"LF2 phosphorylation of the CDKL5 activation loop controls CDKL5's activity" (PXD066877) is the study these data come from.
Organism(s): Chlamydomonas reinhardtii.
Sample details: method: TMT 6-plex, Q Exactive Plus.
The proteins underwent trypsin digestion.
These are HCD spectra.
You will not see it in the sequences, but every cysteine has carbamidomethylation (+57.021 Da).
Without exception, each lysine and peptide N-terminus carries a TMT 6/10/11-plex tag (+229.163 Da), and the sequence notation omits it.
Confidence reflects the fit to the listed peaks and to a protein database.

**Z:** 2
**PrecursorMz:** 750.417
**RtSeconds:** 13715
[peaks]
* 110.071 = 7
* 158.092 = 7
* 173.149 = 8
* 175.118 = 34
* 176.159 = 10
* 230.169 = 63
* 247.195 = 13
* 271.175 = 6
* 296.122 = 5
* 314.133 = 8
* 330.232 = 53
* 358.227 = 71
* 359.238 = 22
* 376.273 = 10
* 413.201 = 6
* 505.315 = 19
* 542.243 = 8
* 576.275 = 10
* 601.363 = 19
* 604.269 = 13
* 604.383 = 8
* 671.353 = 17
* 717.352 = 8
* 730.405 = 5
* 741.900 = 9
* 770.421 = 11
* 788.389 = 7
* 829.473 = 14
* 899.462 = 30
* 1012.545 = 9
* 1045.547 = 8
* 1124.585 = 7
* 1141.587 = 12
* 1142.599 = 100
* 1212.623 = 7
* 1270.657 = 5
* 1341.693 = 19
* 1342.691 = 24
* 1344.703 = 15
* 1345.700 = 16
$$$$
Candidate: QPSEVELEALR [99%]
Elemental formula: C62[13C]4H111N16[15N]O22; Theoretical neutral mass: 1498.8194 Da; Explained intensity: 73%; Backbone bonds with an ion: 9 of 10; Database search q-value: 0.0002; Species: Chlamydomonas reinhardtii; Order not shown by the fragments: S3-E4
Annotation: 158.09: y1-NH3 | 175.12: y1 | 230.17: tag ion | 271.18: y2-NH3 | 296.12: PSE-H2O internal | 314.13: PSE internal | 330.23: a1 | 358.23: b1 | 359.24: y3 | 413.20: PSEV internal | 542.24: PSEVE internal | 601.36: y5 | 671.35: b4 | 730.41: y6 | 741.90: precursor-NH3(2+) | 770.42: b5 | 829.47: y7 | 899.46: b6 | 1012.55: b7 | 1045.55: y9 | 1124.59: y10-H2O | 1141.59: b8 | 1142.60: y10 | 1212.62: b9